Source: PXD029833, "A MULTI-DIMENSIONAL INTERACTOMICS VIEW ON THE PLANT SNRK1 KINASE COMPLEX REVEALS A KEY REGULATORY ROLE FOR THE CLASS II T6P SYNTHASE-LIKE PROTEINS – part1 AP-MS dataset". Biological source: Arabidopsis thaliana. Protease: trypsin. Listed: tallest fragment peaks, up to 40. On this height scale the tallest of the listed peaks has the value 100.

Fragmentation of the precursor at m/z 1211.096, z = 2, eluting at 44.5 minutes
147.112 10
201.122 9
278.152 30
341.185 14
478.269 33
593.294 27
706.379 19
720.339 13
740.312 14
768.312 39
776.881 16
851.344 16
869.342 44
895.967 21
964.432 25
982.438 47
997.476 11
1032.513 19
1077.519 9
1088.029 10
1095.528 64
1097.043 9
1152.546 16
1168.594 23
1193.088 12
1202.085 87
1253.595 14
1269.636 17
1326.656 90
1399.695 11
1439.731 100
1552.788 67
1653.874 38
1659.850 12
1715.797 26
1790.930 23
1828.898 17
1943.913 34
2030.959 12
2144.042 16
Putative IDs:
1. VEESGEHTILGTGELYLDSIMK - 0.99
Theoretical neutral mass: 2420.1781 Da | Intensity explained: 83% | Measured neutral mass: 2420.177 Da | Order taken from the database: V1-E2, S4-E6, T8-I9, G13-E14
Peak assignments:
147.112 10 y1
201.122 9 a2
278.152 30 y2
341.185 14 ?
478.269 33 y4
593.294 27 y5
706.379 19 y6
720.339 13 b14(2+)
740.312 14 ?
768.312 39 b7
776.881 16 b15(2+)
851.344 16 b8-18
869.342 44 ?
895.967 21 y16(2+)
964.432 25 b9-18
982.438 47 b9
997.476 11 ?
1032.513 19 y19(2+)
1077.519 9 b10-18
1088.029 10 y20-18(2+)
1095.528 64 b10
1097.043 9 y20(2+)
1152.546 16 b11
1168.594 23 y10
1193.088 12 ?
1202.085 87 precursor-18(2+)
1253.595 14 b12
1269.636 17 y11
1326.656 90 y12
1399.695 11 ?
1439.731 100 y13
1552.788 67 ?
1653.874 38 y15
1659.850 12 ?
1715.797 26 b16
1790.930 23 y16
1828.898 17 b17
1943.913 34 b18
2030.959 12 b19
2144.042 16 b20